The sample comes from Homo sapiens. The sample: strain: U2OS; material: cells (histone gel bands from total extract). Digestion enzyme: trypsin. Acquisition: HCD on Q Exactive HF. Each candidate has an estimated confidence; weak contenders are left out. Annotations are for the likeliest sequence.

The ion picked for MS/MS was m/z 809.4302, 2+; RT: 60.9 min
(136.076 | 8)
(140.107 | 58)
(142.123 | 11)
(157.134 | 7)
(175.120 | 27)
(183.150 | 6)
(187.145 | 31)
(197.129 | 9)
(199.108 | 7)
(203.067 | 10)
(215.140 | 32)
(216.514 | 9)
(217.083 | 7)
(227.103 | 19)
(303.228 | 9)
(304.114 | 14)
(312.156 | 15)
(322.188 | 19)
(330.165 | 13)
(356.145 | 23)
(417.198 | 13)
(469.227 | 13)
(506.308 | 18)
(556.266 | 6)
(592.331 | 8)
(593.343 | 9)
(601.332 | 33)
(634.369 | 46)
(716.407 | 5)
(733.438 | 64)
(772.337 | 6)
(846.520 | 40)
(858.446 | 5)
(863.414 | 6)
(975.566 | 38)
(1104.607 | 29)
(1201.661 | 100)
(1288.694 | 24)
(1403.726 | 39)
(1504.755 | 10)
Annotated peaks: 175.120 = y1, 322.188 = y2, 506.308 = y3, 634.369 = y4, 733.438 = y5, 846.520 = y6, 975.566 = y7, 1104.607 = y8, 1201.661 = y9, 601.332 = y9++, 1288.694 = y10, 1403.726 = y11, 1504.755 = y12, 215.140 = b2, 330.165 = b3, 417.198 = b4, 772.337 = b7, 716.407 = y5-NH3, 592.331 = y9-H2O++, 197.129 = b2-H2O, 312.156 = b3-H2O, 187.145 = a2, 199.108 = internal PE-CO, 203.067 = internal DS, 217.083 = internal TD, 227.103 = internal PE, 304.114 = internal TDS, 356.145 = internal PEE, 469.227 = internal PEEI
Candidates, best first:
- ITDSPEEIVQK[+56.0262]FR: 90%
PTMs: propionylation on K11; Elemental formula: C72H116N18O24; Intensity explained: 84%; Organism: Homo sapiens; Order not fixed by the main ion series: none